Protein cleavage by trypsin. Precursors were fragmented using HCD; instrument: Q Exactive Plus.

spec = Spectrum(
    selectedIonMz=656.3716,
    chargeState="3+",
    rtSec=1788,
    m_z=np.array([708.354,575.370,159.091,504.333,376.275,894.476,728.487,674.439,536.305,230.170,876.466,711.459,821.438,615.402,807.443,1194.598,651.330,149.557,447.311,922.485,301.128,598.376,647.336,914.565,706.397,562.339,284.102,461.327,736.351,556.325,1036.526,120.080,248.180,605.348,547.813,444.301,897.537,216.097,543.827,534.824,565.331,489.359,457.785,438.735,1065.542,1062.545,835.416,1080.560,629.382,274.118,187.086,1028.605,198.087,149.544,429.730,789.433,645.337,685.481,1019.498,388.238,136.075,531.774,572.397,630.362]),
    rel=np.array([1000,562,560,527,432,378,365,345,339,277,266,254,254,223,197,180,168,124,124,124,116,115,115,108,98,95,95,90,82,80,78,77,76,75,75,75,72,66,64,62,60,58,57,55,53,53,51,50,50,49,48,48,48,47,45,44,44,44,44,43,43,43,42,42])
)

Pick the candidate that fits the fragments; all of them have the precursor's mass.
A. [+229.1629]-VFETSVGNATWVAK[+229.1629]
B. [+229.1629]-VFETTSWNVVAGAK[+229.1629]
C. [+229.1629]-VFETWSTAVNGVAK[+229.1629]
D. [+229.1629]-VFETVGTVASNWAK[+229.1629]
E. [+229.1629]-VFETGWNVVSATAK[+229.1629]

B; [+229.1629]-VFETTSWNVVAGAK[+229.1629]. Series b and y, matched ions: 4 for A, 11 for B, 5 for C, 4 for D and 4 for E.

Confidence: 99%
Fragment assignments: {"y1": 376.275, "y2": 447.311, "y3": 504.333, "y4": 575.370, "y5": 674.439, "b3": 605.348, "b4": 706.397, "b5": 807.443, "b6": 894.476, "b7": 1080.560, "b8": 1194.598, "b5-H2O": 789.433, "b6-H2O": 876.466, "b7-H2O": 1062.545, "internal SW": 274.118, "internal WN": 301.128, "imm F": 120.080, "imm W": 159.091, "intact tag": 230.170}